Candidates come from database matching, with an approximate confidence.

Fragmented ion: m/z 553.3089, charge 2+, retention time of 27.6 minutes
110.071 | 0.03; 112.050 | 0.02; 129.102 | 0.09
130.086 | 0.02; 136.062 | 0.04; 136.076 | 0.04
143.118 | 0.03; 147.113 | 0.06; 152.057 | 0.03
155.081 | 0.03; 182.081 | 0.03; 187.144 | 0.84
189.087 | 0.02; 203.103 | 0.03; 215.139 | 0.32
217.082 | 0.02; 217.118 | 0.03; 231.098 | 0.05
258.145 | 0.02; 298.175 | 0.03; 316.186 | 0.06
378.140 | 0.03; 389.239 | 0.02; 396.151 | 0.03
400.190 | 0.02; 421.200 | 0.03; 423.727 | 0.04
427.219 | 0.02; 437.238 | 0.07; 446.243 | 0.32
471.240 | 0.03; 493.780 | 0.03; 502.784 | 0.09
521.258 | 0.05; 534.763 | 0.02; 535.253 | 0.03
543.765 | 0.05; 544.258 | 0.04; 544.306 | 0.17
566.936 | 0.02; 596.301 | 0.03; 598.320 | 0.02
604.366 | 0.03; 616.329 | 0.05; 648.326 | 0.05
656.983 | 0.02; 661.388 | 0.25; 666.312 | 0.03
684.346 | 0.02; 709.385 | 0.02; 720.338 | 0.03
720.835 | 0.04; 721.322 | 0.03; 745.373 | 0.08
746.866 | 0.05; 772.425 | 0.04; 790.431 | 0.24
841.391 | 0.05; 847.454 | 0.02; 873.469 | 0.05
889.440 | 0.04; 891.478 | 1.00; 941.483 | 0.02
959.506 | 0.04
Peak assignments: y_8+ at 891.478 | a_2+ at 187.144 | y_8++ at 446.243 | b_2+ at 215.139 | y_6+ at 661.388 | y_7+ at 790.431 | parent-H2O++ at 544.306 | y_1-H2O+ at 129.102 | y_9++ at 502.784 | y_8-H2O++ at 437.238 | b_3+ at 316.186 | y_1+ at 147.113 | y_8-H2O+ at 873.469 | internal TE at 231.098 | b_9+ at 959.506 | y_7-H2O+ at 772.425 | y_9-H2O++ at 493.780 | y_5+ at 604.366 | b_3-H2O+ at 298.175 | internal TE-CO at 203.103 | y_3+ at 389.239 | y_2-H2O+ at 258.145 | y_1-NH3+ at 130.086 | b_4-H2O+ at 427.219
Rank 1: TLTEGSKLEK
Certainty: 99%
PTMs: none | Monoisotopic mass: 1104.6027 Da | Precursor mass error: +0.5 ppm | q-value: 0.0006 | Protein: Enoyl-CoA hydratase, mitochondrial (ECHS1, P30084) | Residues: 251-260 | Taxon: Homo sapiens | Precursor neutral mass: 1104.603 Da

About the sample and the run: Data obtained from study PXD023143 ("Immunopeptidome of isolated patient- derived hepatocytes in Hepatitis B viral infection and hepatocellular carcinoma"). Sample from Homo sapiens. Recorded for this sample: extract: HLA-I bound peptides (immunoprecipitation). Note that the peptides were measured with no protease digestion. Mass spectrometer: Orbitrap Fusion Lumos. Fragmentation method: HCD.